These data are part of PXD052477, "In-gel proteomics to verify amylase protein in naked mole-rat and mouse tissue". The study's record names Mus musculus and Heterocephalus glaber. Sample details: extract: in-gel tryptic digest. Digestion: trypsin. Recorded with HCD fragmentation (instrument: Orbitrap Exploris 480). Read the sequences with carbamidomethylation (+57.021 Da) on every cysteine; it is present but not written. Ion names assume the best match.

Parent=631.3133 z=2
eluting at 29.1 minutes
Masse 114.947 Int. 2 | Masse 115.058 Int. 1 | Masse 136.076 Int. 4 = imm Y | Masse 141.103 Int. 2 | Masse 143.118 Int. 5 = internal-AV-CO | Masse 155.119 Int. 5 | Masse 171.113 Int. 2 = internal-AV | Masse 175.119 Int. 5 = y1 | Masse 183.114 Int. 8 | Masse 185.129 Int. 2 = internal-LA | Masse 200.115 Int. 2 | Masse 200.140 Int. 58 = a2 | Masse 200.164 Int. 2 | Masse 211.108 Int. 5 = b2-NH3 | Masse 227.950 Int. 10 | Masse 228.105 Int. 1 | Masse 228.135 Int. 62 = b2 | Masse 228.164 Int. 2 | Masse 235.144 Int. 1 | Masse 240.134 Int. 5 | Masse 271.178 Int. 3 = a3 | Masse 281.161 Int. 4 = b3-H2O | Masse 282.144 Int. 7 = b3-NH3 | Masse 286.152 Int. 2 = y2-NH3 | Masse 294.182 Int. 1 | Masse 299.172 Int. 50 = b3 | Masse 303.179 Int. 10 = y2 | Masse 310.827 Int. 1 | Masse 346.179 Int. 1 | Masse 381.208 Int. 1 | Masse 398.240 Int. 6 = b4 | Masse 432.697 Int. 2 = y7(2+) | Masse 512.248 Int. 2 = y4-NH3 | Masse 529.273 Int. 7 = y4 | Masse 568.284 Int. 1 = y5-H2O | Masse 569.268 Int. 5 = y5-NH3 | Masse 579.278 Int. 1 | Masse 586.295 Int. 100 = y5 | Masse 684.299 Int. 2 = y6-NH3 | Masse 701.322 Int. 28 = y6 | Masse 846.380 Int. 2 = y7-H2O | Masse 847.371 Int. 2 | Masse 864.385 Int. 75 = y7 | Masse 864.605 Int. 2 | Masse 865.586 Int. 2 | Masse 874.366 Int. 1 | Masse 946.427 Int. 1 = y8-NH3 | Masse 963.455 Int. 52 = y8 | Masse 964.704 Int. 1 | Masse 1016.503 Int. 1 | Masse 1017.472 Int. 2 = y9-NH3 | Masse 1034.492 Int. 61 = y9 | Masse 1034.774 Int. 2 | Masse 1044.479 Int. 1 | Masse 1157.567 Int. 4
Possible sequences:
  NLAVYDGPEQR | confident
Monoisotopic mass: 1260.6099 Da | Mass error: +1.7 ppm | Measured neutral mass: 1260.612 Da